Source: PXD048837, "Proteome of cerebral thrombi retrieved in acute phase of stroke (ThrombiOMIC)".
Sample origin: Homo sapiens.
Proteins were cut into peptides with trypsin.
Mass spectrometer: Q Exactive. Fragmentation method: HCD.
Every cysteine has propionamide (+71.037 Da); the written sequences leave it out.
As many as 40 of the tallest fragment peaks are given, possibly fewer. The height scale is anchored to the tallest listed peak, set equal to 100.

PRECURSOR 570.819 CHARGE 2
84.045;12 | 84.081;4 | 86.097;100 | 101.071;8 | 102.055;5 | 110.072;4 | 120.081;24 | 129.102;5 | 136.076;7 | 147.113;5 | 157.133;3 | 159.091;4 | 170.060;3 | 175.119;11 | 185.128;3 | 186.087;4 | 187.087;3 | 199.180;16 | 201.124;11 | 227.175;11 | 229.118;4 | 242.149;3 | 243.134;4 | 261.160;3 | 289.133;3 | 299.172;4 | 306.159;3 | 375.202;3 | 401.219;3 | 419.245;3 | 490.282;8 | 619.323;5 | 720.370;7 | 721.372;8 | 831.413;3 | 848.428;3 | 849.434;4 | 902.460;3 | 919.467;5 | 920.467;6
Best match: [Gln->pyro-Glu]-QWLEIDLLK
Confidence in the match: 60%
Runners-up: another sequence or form, 40%
Observed mass: 1139.623 Da
Fragment ions: a1 at 84.045 | imm K-17 at 84.081 | imm L/I at 86.097 | imm Q at 101.071 | imm E at 102.055 | y1-18 at 129.102 | y1 at 147.113 | imm W at 159.091